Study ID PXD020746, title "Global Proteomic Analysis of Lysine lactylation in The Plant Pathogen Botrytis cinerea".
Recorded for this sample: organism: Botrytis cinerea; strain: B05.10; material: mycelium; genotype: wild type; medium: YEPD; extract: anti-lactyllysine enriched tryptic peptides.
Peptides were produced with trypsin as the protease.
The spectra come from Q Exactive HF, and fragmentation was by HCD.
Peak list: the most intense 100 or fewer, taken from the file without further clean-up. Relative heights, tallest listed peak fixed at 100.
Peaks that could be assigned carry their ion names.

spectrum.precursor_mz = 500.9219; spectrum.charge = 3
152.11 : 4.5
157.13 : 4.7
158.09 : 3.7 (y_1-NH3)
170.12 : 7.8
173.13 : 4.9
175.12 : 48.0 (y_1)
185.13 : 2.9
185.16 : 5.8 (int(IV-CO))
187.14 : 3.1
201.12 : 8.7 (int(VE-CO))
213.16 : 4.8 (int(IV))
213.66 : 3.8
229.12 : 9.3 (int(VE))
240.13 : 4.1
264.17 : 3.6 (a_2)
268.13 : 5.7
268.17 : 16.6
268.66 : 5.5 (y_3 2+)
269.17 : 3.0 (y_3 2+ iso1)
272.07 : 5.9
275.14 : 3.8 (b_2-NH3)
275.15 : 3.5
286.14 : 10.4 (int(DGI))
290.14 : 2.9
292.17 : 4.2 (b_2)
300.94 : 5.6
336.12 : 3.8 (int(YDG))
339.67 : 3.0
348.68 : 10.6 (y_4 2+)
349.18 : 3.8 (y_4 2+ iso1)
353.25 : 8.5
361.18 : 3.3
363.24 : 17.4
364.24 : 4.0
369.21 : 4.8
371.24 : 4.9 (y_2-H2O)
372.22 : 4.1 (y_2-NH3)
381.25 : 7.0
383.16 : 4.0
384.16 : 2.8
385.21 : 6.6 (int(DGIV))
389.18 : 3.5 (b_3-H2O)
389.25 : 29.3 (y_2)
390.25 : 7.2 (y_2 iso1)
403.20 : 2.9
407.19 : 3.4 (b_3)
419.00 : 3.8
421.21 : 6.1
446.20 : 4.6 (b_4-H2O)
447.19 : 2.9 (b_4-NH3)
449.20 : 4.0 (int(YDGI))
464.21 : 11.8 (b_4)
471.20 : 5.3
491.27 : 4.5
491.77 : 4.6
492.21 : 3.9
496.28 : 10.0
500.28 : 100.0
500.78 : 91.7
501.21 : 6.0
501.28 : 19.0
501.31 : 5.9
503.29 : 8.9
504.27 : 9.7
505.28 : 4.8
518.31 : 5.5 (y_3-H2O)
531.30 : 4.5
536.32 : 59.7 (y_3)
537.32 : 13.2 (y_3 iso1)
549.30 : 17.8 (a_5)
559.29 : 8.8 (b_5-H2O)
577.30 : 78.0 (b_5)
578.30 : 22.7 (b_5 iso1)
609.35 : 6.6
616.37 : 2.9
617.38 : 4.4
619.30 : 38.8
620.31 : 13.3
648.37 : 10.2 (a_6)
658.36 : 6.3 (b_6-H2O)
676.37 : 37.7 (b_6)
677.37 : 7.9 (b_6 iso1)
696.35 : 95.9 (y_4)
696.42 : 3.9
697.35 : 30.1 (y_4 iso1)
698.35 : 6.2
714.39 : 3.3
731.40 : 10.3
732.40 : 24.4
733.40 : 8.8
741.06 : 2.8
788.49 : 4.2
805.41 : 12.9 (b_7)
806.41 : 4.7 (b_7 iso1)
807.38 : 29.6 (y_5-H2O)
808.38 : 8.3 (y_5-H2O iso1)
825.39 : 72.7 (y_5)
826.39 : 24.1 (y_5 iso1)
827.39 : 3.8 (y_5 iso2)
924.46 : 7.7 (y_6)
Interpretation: KYDGIVEC[Carbamidomethyl]FK[hydroxyisobutyryl]R
Posterior probability: 0.90
Modifications: carbamidomethylation on C8 and hydroxyisobutyrylation on K10 | Formula: C67H105N17O20S | Error: -0.3 ppm | Matched intensity: 58% | Backbone bonds with an ion: 9 of 10 | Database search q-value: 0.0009 | Neutral mass: 1499.744 Da | Residues the ladder does not order: K1-Y2